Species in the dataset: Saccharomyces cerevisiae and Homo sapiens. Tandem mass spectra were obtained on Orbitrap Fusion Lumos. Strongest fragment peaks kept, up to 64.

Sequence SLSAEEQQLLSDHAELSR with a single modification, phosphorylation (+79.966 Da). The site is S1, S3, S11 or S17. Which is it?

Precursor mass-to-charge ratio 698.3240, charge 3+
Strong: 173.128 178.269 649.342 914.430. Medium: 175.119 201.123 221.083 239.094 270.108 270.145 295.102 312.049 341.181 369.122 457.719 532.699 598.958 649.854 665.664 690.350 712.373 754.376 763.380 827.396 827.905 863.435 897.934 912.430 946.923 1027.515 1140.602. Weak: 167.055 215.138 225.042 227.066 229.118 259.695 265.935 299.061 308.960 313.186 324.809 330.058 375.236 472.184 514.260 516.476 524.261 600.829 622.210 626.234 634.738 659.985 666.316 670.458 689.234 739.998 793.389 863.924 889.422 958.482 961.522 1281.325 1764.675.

It sits on S3: SLS[+79.9663]AEEQQLLSDHAELSR. Compatible with b2 at 201.123 and y16^2 at 946.923: S3. Not compatible: S1. Ion(s) y13^2 at 763.380, y8 at 914.430 and y9 at 1027.515: match for S3, no match for S11. Compatible with y13^2 at 763.380, y8 at 914.430 and y9 at 1027.515: S3. Not compatible: S17.

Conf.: near certain
Matched peaks:
a2 173.128
y1 175.119
b2 201.123
b3-H3PO4 270.145
b4-H3PO4 341.181
y3 375.236
y8^2 457.719
y9^2 514.260
prec-H3PO4^3 665.664
y12-NH3^2 690.350
y6 712.373
y13-H2O^2 754.376
y13^2 763.380
y7 827.396
y14^2 827.905
y16-H3PO4^2 897.934
y8 914.430
y16^2 946.923
y9 1027.515
y10 1140.602